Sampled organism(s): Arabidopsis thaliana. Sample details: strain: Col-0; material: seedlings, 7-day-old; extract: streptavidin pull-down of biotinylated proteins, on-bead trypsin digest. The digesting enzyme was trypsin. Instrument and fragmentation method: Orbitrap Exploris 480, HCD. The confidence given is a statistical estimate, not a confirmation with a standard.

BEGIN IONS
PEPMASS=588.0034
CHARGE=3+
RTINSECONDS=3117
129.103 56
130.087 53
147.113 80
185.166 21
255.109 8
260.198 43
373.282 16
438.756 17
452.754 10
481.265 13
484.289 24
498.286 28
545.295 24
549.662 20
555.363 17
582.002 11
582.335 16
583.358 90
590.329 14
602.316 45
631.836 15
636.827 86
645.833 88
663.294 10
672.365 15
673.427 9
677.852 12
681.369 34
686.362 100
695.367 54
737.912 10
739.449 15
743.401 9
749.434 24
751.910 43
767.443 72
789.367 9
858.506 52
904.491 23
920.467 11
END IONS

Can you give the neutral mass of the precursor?
Neutral mass = 3 × (m/z − 1.00728) = 1760.988 Da.

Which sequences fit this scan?
DRLVVPSHGQNSVLLK 0.99

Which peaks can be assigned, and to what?
129.103 y1-H2O, 130.087 y1-NH3, 147.113 y1, 255.109 b2-NH3, 260.198 y2, 373.282 y3, 452.754 b8²⁺, 481.265 b9²⁺, 484.289 b4, 498.286 y9²⁺, 545.295 b10²⁺, 549.662 y15³⁺, 555.363 a5, 582.002 p-H2O³⁺, 582.335 p-NH3³⁺, 583.358 b5, 590.329 y11²⁺, 602.316 b11²⁺, 636.827 b12-H2O²⁺, 645.833 b12²⁺, 673.427 y6, 686.362 b13-H2O²⁺, 695.367 b13²⁺, 739.449 a7, 743.401 b14-NH3²⁺, 749.434 b7-H2O, 751.910 b14²⁺, 767.443 b7, 858.506 y8